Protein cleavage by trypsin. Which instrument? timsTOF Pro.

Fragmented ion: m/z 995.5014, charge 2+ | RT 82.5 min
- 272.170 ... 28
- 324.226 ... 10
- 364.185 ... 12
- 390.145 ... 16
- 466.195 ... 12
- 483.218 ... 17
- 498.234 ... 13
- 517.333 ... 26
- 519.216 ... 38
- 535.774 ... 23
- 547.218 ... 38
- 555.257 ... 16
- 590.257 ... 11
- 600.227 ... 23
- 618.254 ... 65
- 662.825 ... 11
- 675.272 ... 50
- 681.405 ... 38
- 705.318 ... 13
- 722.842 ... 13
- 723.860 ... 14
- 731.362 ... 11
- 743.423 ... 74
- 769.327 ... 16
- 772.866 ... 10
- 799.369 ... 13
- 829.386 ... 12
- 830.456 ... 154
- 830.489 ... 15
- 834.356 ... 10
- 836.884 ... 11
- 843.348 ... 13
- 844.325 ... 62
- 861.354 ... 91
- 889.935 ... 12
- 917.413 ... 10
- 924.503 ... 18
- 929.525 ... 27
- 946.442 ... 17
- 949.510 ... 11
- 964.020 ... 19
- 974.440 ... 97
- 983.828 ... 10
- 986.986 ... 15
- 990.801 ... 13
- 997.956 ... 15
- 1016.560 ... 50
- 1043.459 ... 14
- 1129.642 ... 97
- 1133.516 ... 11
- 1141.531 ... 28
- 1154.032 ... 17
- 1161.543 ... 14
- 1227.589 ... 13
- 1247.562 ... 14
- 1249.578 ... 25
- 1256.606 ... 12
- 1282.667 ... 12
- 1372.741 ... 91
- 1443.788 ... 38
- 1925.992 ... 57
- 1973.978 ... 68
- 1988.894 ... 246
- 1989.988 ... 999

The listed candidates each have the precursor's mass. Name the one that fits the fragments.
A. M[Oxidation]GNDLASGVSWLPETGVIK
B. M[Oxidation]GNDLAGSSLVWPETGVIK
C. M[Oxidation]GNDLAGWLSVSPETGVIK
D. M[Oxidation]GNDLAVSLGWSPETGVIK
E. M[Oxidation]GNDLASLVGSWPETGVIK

Choice C (M[Oxidation]GNDLAGWLSVSPETGVIK). Series b and y, matched ions: 8 for A, 9 for B, 14 for C, 9 for D and 9 for E.

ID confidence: 0.99
Peak assignments: 483.218 b5-CH4SO; 517.333 y5; 547.218 b5; 590.257 a6; 618.254 b6; 675.272 b7; 743.423 y7; 830.456 y8; 843.348 b8-H2O; 844.325 b8-NH3; 861.354 b8; 929.525 y9; 946.442 a9; 974.440 b9; 986.986 parent-NH3(2+); 1016.560 y10; 1043.459 b10-H2O; 1129.642 y11; 1247.562 b12; 1372.741 y13; 1443.788 y14; 1989.988 parent